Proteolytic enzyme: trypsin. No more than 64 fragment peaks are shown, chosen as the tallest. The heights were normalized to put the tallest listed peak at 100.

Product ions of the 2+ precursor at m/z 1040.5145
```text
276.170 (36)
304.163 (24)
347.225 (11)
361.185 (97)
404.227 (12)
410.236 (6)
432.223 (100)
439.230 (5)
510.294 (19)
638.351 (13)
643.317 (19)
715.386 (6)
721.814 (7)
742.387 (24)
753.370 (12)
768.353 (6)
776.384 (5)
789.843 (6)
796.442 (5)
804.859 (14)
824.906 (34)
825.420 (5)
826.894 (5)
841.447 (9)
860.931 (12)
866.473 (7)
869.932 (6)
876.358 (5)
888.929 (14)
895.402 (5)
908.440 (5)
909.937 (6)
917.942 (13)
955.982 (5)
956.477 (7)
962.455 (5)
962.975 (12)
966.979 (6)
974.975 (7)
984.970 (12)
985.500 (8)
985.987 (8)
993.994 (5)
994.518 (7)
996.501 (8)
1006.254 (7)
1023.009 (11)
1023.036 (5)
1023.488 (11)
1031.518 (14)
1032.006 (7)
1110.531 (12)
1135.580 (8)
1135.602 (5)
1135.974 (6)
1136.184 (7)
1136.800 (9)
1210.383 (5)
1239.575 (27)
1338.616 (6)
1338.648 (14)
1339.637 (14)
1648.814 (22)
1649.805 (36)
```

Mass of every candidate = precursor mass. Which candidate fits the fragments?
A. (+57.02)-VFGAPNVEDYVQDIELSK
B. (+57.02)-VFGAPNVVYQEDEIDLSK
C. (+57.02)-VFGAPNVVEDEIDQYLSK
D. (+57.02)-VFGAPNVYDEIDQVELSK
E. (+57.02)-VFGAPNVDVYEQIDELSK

Pick C, (+57.02)-VFGAPNVVEDEIDQYLSK.

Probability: 0.90
Ion assignments:
276.170: a2
304.163: b2
347.225: y3
361.185: b3
404.227: a4
410.236: int(PNVV)
432.223: b4
510.294: y4
638.351: y5
643.317: b6
742.387: b7
753.370: y6
776.384: y13++
824.906: y14++
841.447: b8
866.473: y7
888.929: y16++
962.455: y17++
1031.518: prec-H2O++
1032.006: prec-NH3++
1110.531: y9
1239.575: y10
1338.648: y11
1648.814: y14
1649.805: y14 isotope